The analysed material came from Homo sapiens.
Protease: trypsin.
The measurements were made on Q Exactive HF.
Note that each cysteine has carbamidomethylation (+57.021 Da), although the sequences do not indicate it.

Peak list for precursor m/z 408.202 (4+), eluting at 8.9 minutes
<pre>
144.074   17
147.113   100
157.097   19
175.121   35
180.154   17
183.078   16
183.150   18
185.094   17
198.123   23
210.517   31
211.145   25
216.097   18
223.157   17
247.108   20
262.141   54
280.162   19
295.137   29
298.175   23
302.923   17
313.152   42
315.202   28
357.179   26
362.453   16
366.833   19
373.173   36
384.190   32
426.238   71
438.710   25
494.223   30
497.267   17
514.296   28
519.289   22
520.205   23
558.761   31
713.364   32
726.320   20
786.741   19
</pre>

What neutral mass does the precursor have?
1628.779 Da; that is (m/z − 1.00728) times 4.

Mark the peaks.
147.113 is y1, 262.141 is y2, 713.364 is y6, 357.179 is y6²⁺, 438.710 is y7²⁺, 211.145 is b2, 298.175 is b3, 426.238 is b4, 497.267 is b5, 373.173 is y3-H2O, 494.223 is y8-H2O²⁺, 558.761 is y9-NH3²⁺, 280.162 is b3-H2O, 183.150 is a2, 216.097 is int(SQ), 313.152 is int(PSQ), 384.190 is int(PSQA)

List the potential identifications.
1. IPSQAQEYGHKEN[+0.9840]K (near certain, 98%)

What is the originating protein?
Semenogelin-2 (SEMG2, Q02383), residues 392 to 405.